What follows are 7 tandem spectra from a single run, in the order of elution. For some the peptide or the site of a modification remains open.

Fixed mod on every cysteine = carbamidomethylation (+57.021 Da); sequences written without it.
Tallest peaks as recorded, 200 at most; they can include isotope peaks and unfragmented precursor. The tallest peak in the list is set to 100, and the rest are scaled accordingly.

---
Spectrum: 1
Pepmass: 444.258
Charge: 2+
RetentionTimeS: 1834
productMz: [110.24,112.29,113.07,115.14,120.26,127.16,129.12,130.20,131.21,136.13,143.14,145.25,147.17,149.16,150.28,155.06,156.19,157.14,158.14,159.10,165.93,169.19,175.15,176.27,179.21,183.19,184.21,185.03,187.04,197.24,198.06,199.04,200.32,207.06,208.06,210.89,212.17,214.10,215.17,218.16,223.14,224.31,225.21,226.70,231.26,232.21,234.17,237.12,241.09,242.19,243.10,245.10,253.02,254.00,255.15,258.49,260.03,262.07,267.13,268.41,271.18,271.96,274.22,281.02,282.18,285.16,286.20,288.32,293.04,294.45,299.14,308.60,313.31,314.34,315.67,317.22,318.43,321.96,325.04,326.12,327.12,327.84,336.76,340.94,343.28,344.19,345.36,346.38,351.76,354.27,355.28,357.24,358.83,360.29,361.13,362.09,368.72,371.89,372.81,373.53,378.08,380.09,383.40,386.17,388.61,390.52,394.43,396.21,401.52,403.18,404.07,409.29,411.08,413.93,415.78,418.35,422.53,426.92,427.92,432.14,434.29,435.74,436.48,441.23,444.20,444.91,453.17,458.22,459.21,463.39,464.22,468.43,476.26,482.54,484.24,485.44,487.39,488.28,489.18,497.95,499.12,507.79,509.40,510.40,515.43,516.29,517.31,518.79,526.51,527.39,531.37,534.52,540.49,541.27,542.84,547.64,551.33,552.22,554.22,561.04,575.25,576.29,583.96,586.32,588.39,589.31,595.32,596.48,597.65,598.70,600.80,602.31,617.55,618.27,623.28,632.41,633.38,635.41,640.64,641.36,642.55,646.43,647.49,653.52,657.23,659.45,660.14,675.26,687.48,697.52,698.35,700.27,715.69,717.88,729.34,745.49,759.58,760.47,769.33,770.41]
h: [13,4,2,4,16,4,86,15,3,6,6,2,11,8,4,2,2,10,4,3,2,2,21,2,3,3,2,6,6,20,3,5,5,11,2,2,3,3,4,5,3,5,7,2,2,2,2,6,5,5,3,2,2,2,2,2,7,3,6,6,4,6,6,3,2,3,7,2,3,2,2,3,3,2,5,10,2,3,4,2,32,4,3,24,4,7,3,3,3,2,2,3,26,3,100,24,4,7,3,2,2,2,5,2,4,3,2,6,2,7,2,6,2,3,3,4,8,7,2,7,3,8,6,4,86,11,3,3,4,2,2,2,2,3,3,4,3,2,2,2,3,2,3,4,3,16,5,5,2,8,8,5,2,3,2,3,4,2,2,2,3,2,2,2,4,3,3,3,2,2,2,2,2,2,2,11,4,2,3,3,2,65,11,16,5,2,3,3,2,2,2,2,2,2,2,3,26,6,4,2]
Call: KIAVDWR [0.75]; something unlisted [0.25]
Annotation: 157.14 -> y1-H2O | 175.15 -> y1 | 242.19 -> b2 | 313.31 -> b3 | 361.13 -> y2 | 362.09 -> y2 iso1 | 476.26 -> y3 | 527.39 -> b5 | 646.43 -> y5 | 647.49 -> y5 iso1 | 759.58 -> y6 | 760.47 -> y6 iso1

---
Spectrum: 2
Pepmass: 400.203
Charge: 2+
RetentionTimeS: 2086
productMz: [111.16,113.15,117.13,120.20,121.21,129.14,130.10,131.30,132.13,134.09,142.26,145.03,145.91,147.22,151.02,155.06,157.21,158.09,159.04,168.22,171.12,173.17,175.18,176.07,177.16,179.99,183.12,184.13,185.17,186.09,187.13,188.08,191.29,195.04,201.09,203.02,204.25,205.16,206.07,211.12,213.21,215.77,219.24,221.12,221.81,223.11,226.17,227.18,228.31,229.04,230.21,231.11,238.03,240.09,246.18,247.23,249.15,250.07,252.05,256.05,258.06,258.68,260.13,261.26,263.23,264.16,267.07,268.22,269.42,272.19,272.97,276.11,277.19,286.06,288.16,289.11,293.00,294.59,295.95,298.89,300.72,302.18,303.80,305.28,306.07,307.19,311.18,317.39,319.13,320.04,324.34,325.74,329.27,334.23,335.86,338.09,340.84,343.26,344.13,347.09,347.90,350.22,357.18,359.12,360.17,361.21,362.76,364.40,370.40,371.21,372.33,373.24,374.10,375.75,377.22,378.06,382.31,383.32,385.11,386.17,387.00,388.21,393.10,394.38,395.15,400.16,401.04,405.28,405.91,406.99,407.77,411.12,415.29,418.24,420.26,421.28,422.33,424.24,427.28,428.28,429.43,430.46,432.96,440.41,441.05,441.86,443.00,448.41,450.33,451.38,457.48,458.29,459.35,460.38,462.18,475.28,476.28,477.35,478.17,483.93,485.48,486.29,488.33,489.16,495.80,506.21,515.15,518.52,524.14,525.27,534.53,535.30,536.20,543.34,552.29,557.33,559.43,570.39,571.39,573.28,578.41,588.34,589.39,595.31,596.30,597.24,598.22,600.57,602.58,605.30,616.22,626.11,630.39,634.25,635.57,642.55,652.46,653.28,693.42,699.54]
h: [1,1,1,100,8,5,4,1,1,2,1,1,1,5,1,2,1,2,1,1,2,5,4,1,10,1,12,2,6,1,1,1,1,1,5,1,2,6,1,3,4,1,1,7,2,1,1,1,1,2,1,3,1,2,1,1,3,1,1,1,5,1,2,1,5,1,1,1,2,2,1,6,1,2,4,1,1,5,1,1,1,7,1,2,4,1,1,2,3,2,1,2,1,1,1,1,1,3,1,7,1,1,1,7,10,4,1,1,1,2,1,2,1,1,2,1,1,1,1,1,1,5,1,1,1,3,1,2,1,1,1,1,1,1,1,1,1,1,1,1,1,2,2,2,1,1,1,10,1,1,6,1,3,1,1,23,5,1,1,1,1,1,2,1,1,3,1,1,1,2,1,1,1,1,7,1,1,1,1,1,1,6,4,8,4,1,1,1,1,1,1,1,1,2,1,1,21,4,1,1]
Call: FGFTAEK [0.95]
Chemical formula: C38H54N8O11; Taxon: Methylorubrum extorquens; Residues the ladder does not order: none
Annotation: 129.14 -> y1-H2O | 147.22 -> y1 | 177.16 -> a2 | 205.16 -> b2 | 276.11 -> y2 | 347.09 -> y3 | 448.41 -> y4 | 506.21 -> b5-H2O | 595.31 -> y5 | 596.30 -> y5 iso1 | 652.46 -> y6

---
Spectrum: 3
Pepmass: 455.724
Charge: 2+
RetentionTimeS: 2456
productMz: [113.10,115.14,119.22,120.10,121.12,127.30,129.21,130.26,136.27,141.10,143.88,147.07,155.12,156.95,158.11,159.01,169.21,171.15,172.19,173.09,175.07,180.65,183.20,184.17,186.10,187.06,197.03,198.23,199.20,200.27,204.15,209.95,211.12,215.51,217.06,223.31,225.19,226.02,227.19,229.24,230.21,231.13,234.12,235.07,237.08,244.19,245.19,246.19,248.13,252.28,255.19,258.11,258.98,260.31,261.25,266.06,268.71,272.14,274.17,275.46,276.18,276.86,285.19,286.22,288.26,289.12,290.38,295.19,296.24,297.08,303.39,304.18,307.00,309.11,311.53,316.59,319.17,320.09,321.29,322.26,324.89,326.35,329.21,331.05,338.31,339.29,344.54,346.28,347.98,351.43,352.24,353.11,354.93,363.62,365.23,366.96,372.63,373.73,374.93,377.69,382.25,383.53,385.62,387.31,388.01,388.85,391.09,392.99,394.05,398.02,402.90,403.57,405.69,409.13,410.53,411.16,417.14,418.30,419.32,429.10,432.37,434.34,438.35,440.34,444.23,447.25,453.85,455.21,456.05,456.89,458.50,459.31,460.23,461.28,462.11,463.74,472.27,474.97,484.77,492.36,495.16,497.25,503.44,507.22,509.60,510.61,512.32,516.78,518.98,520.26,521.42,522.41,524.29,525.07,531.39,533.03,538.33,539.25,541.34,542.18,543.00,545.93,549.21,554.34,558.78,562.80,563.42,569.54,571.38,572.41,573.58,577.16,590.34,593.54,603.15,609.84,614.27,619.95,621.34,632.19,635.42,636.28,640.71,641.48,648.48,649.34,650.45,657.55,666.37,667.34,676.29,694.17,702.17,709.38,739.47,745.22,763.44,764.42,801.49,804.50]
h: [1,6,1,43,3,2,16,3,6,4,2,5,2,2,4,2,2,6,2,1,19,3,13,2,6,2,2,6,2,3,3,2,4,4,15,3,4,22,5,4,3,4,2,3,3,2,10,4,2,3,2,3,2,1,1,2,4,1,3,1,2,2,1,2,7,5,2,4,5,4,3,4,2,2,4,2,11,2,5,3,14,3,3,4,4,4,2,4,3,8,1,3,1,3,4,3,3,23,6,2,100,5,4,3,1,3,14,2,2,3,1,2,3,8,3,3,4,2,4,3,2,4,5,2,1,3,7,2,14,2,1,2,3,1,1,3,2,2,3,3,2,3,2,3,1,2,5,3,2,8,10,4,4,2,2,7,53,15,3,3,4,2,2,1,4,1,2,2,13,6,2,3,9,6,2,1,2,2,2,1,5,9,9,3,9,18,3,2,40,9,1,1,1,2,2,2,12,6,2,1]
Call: FPQFSER [0.95]
Chemical formula: C42H59N11O12; Taxon: Methylorubrum extorquens; Residues the ladder does not order: F4-S5
Annotation: 175.07 -> y1 | 217.06 -> a2 | 245.19 -> b2 | 304.18 -> y2 | 324.89 -> y5-H2O 2+ | 382.25 -> y6 2+ | 538.33 -> y4 | 539.25 -> y4 iso1 | 590.34 -> b5-NH3 | 649.34 -> y5-NH3 | 650.45 -> y5-NH3 iso1 | 666.37 -> y5 | 667.34 -> y5 iso1 | 763.44 -> y6 | 764.42 -> y6 iso1

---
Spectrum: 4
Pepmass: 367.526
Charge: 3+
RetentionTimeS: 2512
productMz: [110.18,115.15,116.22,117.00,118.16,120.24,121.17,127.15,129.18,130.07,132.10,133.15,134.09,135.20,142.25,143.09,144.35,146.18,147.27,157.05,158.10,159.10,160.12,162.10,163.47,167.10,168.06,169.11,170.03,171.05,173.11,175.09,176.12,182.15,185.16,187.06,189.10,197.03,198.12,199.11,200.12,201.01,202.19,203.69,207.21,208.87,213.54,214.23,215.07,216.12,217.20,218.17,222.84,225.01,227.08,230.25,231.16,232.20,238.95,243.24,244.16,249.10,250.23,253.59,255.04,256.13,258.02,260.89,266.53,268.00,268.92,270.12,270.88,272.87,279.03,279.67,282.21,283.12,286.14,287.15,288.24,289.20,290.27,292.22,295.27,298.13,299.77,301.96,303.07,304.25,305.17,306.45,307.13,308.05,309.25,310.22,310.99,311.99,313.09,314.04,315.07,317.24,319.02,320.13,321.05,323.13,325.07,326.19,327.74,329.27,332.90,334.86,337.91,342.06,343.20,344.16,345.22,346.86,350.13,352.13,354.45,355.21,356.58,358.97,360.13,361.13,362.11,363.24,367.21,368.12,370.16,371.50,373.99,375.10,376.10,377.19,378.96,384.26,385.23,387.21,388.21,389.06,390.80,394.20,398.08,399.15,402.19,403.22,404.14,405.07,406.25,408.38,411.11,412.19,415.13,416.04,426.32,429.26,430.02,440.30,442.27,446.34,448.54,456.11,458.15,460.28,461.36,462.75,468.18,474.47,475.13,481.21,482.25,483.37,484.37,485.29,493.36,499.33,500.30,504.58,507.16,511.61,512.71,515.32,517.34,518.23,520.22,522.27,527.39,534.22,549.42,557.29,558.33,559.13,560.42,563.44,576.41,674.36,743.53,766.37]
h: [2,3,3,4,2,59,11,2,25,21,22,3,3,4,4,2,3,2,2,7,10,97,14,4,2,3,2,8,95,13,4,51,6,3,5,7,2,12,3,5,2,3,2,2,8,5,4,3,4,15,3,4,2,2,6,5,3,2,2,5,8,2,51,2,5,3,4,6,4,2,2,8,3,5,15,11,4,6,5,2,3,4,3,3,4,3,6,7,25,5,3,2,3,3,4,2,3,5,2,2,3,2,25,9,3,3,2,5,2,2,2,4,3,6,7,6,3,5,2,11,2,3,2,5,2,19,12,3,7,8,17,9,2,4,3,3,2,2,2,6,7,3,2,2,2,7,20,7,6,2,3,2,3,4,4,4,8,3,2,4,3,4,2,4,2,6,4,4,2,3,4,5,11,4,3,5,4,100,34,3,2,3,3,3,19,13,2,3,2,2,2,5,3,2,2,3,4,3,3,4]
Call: WGDGWPVKR [0.95]
Chemical formula: C52H73N15O12; Residues the ladder does not order: W1-W5
Annotation: 158.10 -> y1-NH3 | 159.10 -> W immonium | 175.09 -> y1 | 216.12 -> a2 | 250.23 -> y4 2+ | 303.07 -> y2 | 402.19 -> y3 | 403.22 -> y3 iso1 | 499.33 -> y4 | 500.30 -> y4 iso1

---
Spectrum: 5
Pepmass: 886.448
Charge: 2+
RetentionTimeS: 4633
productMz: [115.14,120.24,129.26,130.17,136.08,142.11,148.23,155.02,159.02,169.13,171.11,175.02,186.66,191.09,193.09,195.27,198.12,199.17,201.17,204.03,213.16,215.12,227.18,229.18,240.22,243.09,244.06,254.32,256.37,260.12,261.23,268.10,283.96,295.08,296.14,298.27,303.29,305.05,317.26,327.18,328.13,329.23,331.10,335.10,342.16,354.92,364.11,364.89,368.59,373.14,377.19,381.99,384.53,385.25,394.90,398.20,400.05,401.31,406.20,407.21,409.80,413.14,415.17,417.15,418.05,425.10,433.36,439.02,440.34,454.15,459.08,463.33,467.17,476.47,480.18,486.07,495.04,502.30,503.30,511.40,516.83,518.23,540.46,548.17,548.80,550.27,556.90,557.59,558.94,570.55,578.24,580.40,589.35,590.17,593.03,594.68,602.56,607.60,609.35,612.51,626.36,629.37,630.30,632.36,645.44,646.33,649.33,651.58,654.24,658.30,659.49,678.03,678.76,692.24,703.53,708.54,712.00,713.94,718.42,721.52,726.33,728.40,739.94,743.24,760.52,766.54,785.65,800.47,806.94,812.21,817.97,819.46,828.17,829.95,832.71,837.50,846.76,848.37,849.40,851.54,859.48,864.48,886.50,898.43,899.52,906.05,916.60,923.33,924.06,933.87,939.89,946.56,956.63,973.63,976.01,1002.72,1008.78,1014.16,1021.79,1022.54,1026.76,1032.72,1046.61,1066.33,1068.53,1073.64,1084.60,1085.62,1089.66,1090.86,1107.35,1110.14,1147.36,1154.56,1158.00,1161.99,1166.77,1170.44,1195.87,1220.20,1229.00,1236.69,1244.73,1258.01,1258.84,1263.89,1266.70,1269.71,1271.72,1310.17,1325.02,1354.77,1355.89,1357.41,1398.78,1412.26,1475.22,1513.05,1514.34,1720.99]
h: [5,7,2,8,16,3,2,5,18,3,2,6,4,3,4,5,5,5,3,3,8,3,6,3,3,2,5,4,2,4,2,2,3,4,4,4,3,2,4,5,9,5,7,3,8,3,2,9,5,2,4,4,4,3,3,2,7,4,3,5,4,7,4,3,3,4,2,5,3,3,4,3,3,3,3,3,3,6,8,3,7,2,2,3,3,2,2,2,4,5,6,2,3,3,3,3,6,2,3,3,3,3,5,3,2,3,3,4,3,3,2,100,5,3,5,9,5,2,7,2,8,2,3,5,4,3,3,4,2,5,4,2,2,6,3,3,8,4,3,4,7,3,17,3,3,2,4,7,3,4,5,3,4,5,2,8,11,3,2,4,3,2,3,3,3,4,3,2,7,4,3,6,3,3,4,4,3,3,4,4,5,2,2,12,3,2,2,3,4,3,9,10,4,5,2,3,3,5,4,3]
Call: no confident match

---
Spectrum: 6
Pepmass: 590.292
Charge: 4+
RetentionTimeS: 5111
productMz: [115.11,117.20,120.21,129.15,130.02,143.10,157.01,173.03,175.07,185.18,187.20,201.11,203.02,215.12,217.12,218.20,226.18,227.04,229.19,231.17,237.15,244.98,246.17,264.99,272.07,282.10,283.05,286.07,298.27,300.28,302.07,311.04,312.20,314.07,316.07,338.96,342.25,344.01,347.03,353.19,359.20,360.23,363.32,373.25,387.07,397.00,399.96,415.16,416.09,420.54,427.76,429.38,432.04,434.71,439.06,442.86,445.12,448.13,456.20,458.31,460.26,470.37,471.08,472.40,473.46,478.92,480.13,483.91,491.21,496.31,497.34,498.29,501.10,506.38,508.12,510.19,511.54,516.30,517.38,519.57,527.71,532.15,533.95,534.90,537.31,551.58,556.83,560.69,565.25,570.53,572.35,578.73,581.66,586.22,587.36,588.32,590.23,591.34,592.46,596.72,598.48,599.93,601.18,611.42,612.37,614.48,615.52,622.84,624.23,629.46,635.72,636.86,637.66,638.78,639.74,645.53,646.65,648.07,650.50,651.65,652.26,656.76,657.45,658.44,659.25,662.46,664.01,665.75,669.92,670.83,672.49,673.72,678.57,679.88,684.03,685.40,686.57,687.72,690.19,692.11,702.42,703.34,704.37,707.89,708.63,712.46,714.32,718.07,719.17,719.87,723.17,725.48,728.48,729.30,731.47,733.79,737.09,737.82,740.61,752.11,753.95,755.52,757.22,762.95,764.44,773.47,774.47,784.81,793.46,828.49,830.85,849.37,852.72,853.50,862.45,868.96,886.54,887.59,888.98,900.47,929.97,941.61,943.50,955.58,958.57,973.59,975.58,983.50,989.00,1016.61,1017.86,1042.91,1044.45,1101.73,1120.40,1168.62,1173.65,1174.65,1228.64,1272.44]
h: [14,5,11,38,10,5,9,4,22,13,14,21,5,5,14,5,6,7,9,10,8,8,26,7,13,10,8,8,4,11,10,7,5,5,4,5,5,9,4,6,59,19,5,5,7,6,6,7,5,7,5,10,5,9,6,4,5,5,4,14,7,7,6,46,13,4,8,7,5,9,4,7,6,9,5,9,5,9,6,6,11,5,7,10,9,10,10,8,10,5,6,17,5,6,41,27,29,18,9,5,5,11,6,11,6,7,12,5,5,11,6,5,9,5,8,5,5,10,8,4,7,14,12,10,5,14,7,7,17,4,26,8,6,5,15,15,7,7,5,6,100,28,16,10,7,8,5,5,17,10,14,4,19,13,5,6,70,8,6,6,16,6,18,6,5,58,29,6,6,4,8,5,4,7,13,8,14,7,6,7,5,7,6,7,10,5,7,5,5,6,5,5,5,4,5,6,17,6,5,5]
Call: unknown

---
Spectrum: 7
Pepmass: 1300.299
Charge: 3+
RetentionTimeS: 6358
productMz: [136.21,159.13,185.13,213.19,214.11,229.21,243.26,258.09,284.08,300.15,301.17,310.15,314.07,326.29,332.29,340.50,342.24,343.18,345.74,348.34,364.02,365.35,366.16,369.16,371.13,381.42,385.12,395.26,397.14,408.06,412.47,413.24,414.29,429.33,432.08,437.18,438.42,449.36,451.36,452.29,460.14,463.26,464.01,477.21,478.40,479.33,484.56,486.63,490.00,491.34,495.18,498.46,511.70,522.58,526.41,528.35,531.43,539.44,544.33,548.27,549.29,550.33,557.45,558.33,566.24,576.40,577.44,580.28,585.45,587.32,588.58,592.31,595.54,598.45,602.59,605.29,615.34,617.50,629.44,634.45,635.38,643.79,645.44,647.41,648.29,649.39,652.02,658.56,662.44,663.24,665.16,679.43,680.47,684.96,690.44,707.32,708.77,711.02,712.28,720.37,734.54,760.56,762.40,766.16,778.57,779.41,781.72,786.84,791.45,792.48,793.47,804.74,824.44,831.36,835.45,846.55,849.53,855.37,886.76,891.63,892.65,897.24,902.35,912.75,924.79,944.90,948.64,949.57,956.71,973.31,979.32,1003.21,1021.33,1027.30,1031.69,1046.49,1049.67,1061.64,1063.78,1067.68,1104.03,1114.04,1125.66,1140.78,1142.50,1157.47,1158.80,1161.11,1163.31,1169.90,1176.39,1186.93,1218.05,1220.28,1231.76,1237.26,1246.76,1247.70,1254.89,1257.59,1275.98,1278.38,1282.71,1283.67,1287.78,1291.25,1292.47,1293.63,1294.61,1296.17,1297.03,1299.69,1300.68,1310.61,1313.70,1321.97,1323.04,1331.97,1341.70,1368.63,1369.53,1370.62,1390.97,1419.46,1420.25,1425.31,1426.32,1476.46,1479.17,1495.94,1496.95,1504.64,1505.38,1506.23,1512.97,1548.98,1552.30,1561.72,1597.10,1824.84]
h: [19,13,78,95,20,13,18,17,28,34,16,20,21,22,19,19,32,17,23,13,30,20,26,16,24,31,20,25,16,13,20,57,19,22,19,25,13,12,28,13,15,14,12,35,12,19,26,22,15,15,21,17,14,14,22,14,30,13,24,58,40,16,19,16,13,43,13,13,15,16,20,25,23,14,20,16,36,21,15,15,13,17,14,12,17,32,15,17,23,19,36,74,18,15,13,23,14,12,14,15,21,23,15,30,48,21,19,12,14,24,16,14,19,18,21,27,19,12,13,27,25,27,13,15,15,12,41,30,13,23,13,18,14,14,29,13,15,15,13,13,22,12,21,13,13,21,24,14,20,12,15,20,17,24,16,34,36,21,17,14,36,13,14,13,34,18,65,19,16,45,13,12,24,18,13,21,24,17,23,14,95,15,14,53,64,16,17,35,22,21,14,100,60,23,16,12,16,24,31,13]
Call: no peptide assigned

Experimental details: The sample analysed here came from Methylorubrum extorquens PA1. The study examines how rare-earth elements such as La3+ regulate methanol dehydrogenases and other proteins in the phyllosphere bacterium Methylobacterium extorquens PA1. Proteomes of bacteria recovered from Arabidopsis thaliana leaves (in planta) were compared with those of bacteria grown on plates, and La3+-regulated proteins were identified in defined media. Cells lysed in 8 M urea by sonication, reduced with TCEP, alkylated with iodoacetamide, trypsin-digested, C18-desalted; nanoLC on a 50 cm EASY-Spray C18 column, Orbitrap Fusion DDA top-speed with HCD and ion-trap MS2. The sample: strain: PA1; material: bacterial cells. Enzyme used for proteolysis: trypsin. These are HCD spectra acquired on Orbitrap Fusion. Fragment m/z values are accurate only to about 0.5.